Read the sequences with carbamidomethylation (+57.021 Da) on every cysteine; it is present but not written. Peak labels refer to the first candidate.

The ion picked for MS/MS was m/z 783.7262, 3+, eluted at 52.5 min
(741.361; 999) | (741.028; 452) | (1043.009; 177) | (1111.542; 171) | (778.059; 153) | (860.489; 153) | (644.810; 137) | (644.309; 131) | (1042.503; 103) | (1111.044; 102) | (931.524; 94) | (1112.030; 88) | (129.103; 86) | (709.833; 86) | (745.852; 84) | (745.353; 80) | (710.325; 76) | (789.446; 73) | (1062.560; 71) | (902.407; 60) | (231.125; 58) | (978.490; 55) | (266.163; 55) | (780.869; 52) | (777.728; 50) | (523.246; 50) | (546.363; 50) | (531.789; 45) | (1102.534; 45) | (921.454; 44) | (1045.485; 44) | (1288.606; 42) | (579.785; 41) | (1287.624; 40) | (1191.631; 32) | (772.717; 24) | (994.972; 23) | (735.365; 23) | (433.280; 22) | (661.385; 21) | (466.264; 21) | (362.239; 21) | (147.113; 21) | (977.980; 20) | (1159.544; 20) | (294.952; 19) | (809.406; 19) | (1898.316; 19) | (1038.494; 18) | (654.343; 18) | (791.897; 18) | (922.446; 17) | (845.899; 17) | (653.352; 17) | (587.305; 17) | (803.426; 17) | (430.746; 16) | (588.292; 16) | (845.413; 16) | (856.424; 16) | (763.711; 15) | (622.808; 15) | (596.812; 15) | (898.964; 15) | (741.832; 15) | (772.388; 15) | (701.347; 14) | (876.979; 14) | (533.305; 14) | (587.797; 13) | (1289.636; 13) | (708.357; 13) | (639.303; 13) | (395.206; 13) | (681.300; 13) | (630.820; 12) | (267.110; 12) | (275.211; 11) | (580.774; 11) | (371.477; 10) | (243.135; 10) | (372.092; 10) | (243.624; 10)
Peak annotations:
741.361: y19+++ iso1
741.028: y19+++
1043.009: y18++ iso1
1111.542: y19++ iso1
778.059: prec-NH3+++
860.489: y8
644.810: b10++ iso1
644.309: b10++
1042.503: y18++
1111.044: y19++
931.524: y9
129.103: y1-H2O
709.833: b11++
745.852: b12++ iso1
745.353: b12++
789.446: y7
1062.560: y10
902.407: b15++
266.163: b2
780.869: b13++
777.728: prec-H2O+++
523.246: b8++
546.363: y5
531.789: y10++
1102.534: y19-NH3++
921.454: y16++
1045.485: b8
579.785: b9++
1287.624: b10
1191.631: y11
433.280: y4
661.385: y6
466.264: y9++
362.239: y3
147.113: y1
977.980: y17++
791.897: y14++
587.305: y11-H2O++
430.746: y8++
701.347: y13-H2O++
587.797: y11-NH3++
395.206: b3
275.211: y2
Best candidate: KHELMQYDLEMAAQDLASKK 99%
Modified residues: none
Chemical formula: C101H165N27O33S2
Intensity explained: 82%
Bonds covered: 17 of 19
From protein: Sorting nexin-4 (SNX4, O95219)
Protein positions: 320-339
Stretches of unproven order: M5-Q6, Y7-D8

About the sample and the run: Origin (species): Homo sapiens. The enzyme used for digestion was trypsin. Ion dissociation was performed by HCD.